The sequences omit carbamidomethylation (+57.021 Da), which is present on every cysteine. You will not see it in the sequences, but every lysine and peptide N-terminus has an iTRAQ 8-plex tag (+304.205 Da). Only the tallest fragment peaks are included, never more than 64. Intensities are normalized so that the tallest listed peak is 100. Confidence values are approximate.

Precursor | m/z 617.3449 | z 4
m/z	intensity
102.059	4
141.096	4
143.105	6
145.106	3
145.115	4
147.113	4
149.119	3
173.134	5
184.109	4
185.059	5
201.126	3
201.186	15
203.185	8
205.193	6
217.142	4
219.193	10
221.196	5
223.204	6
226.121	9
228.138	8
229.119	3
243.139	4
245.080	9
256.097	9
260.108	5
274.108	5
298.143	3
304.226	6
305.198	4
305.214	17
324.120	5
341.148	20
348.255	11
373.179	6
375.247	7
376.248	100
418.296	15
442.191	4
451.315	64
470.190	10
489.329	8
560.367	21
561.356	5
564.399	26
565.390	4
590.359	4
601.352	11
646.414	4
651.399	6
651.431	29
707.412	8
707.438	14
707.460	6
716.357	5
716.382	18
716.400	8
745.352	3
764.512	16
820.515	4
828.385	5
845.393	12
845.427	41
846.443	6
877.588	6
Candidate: APQDEIDSAVQMLLSLK
Posterior probability: 0.99
Modifications: only the fixed ones
Calculated mass: 2465.3661 Da
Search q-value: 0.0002
Protein match: Tryptophan--tRNA ligase, cytoplasmic (WARS1, A0ABI7XNA1)
Protein's organism: Felis catus
Identified fragments:
int. ID	229.119
a(1)	348.255
b(1)	376.248
y(1)	451.315
y(2)	564.399
b(3)	601.352
y(3)	651.431
b(4)	716.382
y(4)	764.512
b(5)	845.427
y(5)	877.588

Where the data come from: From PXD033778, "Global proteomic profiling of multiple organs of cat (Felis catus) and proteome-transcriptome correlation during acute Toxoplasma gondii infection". Species sampled: Felis catus. Sample details: time: 7 days post-infection. Digest: trypsin. Spectra were acquired on TripleTOF 5600.